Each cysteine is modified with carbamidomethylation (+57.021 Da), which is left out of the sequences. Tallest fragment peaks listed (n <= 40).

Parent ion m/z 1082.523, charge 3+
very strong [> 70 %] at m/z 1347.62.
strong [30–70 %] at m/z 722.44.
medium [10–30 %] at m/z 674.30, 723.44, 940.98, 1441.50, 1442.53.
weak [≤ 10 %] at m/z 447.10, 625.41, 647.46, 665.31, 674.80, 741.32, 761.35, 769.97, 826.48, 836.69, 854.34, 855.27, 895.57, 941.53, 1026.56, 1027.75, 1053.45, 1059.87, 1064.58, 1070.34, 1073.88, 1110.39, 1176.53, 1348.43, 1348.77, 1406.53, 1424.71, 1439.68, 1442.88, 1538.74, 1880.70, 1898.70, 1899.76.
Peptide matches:
  AGSVIVDLAAENGGNAVCTVPDEM(ox)IVTENGVK - 0.90
PTMs: oxidation on M24; Calculated mass: 3244.5592 Da; Matched intensity: 51%; Backbone bonds with an ion: 7 of 31; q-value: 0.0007; From protein: NAD(P) transhydrogenase, mitochondrial (AB1Y20_001722, A0AB34K939); Protein positions: 355-386
Assigned peaks: {"y6": 647.46, "y12 2+": 674.30, "b17 2+": 769.97, "b9": 826.48, "y15 2+": 854.34, "b20-H2O 2+": 940.98, "b11": 1026.56, "y20 2+": 1053.45, "y21 2+": 1110.39, "y12": 1347.62, "y12 13C": 1348.43, "b16": 1439.68, "b17": 1538.74}

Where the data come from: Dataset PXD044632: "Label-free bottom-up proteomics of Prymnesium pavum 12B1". The analysed material came from Prymnesium parvum. The protease used was trypsin. Precursors were fragmented using CID; instrument: Orbitrap Fusion. Expect fragment mass errors of up to 0.5 m/z.